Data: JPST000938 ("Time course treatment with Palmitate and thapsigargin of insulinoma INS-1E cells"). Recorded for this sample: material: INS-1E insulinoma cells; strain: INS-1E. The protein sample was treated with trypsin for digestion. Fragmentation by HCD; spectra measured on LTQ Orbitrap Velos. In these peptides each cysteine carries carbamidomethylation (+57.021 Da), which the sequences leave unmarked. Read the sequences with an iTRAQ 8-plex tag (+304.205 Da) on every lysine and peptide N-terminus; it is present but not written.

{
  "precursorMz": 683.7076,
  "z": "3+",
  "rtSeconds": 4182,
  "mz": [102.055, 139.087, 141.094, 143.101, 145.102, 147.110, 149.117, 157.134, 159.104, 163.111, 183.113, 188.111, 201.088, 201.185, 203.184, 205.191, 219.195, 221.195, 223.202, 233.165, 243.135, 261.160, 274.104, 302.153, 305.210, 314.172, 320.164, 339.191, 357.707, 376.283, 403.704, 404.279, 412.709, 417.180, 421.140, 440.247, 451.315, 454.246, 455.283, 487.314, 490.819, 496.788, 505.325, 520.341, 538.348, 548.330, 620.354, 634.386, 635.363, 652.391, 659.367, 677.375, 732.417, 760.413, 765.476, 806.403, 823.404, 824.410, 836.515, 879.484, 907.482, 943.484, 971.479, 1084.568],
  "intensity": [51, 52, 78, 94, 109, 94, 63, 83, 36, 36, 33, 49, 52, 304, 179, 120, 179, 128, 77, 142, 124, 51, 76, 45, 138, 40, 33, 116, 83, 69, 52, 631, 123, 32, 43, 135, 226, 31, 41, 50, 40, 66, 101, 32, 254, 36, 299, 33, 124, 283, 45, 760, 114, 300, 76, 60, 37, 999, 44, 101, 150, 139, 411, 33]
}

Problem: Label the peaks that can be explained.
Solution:
451.315  y1 +K
538.348  y2 +S
652.391  y3 +N
765.476  y4 +L
836.515  y5 +A
404.279  b1 +V
505.325  b2 +T
620.354  b3 +D
677.375  b4 +G
824.410  b5 +M(ox)
971.479  b6 +F
1084.568  b7 +L
520.341  y2-H2O
634.386  y3-H2O
635.363  y3-NH3
487.314  b2-H2O
659.367  b4-H2O
760.413  b5-CH4SO
806.403  b5-H2O
907.482  b6-CH4SO
376.283  a1
943.484  a6
201.088  internal EA
233.165  internal FL-CO
243.135  internal LE
261.160  internal FL
274.104  internal TDG
314.172  internal LEA
421.140  internal TDGM(ox)
102.055  immonium E
305.210  intact tag

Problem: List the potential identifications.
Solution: VTDGM(ox)FLEALNSK 99%